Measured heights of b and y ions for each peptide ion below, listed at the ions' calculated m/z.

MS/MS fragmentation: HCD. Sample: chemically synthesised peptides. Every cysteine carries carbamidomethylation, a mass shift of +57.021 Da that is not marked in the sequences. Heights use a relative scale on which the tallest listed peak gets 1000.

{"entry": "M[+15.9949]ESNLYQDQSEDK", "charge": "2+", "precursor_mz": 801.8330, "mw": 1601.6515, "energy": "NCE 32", "ms2": [[147.113,90,"y1"],[262.140,270,"y2"],[277.085,610,"b2"],[364.117,170,"b3"],[391.182,110,"y3"],[478.160,110,"b4"],[478.214,270,"y4"],[563.257,80,"y9++"],[591.244,330,"b5"],[606.273,330,"y5"],[721.300,500,"y6"],[754.308,40,"b6"],[849.358,550,"y7"],[1012.422,1000,"y8"],[1125.506,360,"y9"],[1239.549,280,"y10"],[1326.581,490,"y11"],[1455.623,80,"y12"]]}

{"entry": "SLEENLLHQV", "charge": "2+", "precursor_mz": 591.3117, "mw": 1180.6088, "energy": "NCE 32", "ms2": [[118.086,110,"y1"],[201.123,1000,"b2"],[246.145,140,"y2"],[330.166,120,"b3"],[383.204,990,"y3"],[459.209,50,"b4"],[496.288,390,"y4"],[609.372,180,"y5"],[686.336,70,"b6"],[723.415,310,"y6"],[852.457,380,"y7"],[981.500,790,"y8"]]}

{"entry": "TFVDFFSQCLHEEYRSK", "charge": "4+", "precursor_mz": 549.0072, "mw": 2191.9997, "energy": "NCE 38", "ms2": [[147.113,80,"y1"],[234.145,90,"y2"],[249.123,1000,"b2"],[277.158,20,"y4++"],[348.192,100,"b3"],[390.246,120,"y3"],[463.219,330,"b4"],[474.730,560,"y7++"],[531.272,130,"y8++"],[553.309,540,"y4"],[610.287,120,"b5"],[611.288,450,"y9++"],[675.317,120,"y10++"],[682.352,480,"y5"],[718.833,1000,"y11++"],[792.367,400,"y12++"],[811.394,970,"y6"],[865.901,80,"y13++"],[923.415,90,"y14++"],[948.453,970,"y7"],[1061.537,380,"y8"],[1221.568,300,"y9"],[1349.627,20,"y10"],[1436.659,30,"y11"]]}

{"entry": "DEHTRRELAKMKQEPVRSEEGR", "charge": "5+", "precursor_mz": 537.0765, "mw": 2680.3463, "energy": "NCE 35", "ms2": [[175.119,113,"y1"],[232.140,189,"y2"],[310.498,76,"y8+++"],[361.183,76,"y3"],[367.183,38,"y6++"],[398.196,19,"b6++"],[412.886,19,"b10+++"],[416.717,57,"y7++"],[438.897,57,"y11+++"],[456.566,19,"b11+++"],[462.718,38,"b7++"],[465.244,1000,"y8++"],[482.577,19,"y12+++"],[490.226,19,"y4"],[499.265,264,"b12+++"],[519.260,38,"b8++"],[525.275,57,"y13+++"],[529.765,453,"y9++"],[541.951,113,"b13+++"],[554.778,57,"b9++"],[577.258,76,"y5"],[584.965,132,"b14+++"],[593.794,528,"y10++"],[618.826,245,"b10++"],[657.842,132,"y11++"],[684.346,57,"b11++"],[723.362,38,"y12++"],[748.394,94,"b12++"]]}

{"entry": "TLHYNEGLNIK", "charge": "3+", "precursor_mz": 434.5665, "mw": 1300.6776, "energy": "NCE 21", "ms2": [[147.113,130,"y1"],[187.624,20,"y3++"],[215.139,50,"b2"],[244.166,60,"y4++"],[260.197,120,"y2"],[272.676,80,"y5++"],[315.156,130,"b5++"],[337.198,20,"y6++"],[352.198,130,"b3"],[374.240,550,"y3"],[379.677,360,"b6++"],[408.188,110,"b7++"],[464.730,20,"b8++"],[475.751,20,"y8++"],[487.324,410,"y4"],[515.261,80,"b4"],[544.280,140,"y9++"],[544.345,1000,"y5"],[578.293,20,"b10++"],[600.822,260,"y10++"],[629.304,260,"b5"],[673.388,160,"y6"],[758.347,40,"b6"],[787.431,20,"y7"],[815.368,90,"b7"],[950.494,20,"y8"],[1042.495,10,"b9"]]}